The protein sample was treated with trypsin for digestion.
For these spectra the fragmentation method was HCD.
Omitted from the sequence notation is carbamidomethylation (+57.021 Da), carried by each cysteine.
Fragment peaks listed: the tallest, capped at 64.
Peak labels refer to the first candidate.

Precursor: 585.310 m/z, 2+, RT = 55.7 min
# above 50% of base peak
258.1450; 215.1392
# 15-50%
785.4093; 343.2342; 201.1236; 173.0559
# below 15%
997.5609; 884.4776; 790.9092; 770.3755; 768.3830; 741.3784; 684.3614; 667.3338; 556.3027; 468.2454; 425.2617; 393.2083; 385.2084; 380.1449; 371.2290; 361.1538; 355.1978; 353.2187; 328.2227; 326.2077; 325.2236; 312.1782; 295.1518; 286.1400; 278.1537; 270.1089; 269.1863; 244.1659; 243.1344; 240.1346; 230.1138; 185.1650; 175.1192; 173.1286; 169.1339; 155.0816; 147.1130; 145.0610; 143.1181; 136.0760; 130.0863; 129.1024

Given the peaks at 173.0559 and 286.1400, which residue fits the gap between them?
Difference 113.0841, in line with leucine or isoleucine (L/I) (residue mass 113.0841).

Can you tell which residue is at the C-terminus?
The residue is arginine (R).

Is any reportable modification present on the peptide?
Yes, the peptide has carbamylation on the N-terminus.

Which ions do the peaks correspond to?
175.12: y1+
312.18: y2+
425.26: y3+
556.30: y4+
684.36: y5+
785.41: y6+
393.21: y6++
884.48: y7+
997.56: y8+
173.06: b1+
286.14: b2+
385.21: b3+
295.15: y2-NH3+
667.33: y5-NH3+
768.38: y6-NH3+
468.25: b4-H2O+
145.06: a1+
258.15: a2+
173.13: VT-CO internal
201.12: VT internal
230.11: TQ internal
361.15: TQM internal

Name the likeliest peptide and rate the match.
[+43.0058]-ELVTQMIHR, very high

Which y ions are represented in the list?
y1, y2, y3, y4, y5, y6, y7 and y8.

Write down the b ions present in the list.
b1, b2 and b3.

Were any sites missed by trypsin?
Missed sites: 0.

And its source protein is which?
Phosphoinositide 3-kinase regulatory subunit 4 (PIK3R4, Q99570), residues 288 to 296.